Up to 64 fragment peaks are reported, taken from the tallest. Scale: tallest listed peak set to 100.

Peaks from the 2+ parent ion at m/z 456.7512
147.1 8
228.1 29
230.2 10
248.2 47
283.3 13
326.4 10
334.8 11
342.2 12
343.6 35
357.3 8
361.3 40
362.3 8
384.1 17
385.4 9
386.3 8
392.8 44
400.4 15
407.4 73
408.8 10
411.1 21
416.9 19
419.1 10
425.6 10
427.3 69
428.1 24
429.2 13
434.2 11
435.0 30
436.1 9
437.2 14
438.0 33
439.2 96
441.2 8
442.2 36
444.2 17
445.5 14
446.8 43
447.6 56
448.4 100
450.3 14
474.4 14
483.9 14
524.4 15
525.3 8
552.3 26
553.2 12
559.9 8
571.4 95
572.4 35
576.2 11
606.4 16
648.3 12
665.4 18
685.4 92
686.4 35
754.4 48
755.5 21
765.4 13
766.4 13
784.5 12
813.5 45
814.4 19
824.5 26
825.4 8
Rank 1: KVT(+79.97)PFIK (0.55)
Fragment matches:
y1 +K 147.1
y3 +FI 407.4
y5 +T(+79.97)P 685.4
y6 +V 784.5
y6(2+) 392.8
b2 +KV 228.1
y5(2+) or y6-H3PO4(2+) 343.6
prec-H2O(2+) 447.6
y5+i 686.4

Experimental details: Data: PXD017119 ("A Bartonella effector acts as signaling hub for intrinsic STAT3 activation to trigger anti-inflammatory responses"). The sample derives from Mus musculus. Sample conditions: strain: JAWS II; extract: TiO2 phosphopeptide enrichment. The instrument used was LTQ Orbitrap Elite. Fragment tolerance: 0.5 m/z.